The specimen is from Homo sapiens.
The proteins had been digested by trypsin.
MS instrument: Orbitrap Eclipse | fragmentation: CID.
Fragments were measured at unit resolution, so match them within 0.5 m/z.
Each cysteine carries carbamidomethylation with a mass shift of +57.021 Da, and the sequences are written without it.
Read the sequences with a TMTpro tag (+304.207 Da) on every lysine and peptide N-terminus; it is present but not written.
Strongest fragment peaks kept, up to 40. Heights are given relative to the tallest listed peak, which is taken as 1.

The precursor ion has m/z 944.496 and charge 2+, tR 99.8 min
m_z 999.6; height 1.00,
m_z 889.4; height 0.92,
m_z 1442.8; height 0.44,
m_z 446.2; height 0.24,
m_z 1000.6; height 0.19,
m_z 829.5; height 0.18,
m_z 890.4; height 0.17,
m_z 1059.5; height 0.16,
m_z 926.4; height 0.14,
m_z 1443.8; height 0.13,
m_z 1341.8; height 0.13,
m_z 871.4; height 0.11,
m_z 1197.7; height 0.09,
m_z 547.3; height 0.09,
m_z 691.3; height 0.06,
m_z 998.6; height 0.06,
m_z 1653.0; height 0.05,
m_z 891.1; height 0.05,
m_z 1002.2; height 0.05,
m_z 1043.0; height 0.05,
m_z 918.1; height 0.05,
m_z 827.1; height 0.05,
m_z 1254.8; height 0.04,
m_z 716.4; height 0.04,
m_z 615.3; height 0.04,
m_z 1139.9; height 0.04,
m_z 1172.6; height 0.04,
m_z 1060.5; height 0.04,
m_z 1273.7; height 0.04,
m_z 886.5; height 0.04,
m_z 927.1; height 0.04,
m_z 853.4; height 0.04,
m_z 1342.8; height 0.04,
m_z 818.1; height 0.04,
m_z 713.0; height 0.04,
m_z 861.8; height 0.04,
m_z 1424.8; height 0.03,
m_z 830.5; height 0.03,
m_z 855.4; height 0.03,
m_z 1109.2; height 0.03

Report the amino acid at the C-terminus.
C, cysteine.

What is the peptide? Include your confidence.
YFTLGLPTGSTPLGC - high, 99%

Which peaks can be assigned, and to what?
446.2 = y4 | 547.3 = y5 | 615.3 = b2 | 691.3 = y7 | 716.4 = b3 | 829.5 = b4 | 830.5 = b4 M+1 | 871.4 = y9-H2O | 886.5 = b5 | 889.4 = y9 | 890.4 = y9 M+1 | 999.6 = b6 | 1000.6 = b6 M+1 | 1059.5 = y11 | 1060.5 = y11 M+1 | 1172.6 = y12 | 1197.7 = b8 | 1254.8 = b9 | 1273.7 = y13 | 1341.8 = b10 | 1342.8 = b10 M+1 | 1424.8 = b11-H2O | 1442.8 = b11 | 1443.8 = b11 M+1 | 1653.0 = b13

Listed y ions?
y4, y5, y7, y9, y11, y12 and y13.

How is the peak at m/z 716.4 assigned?
The peak at m/z 716.4 is b3: the first 3 residues (YFT), charge 1+.

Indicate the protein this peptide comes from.
Glucosamine-6-phosphate deaminase 1 (GNPDA1, P46926), residues 34 to 48; it is shared, with other genes numbering 1.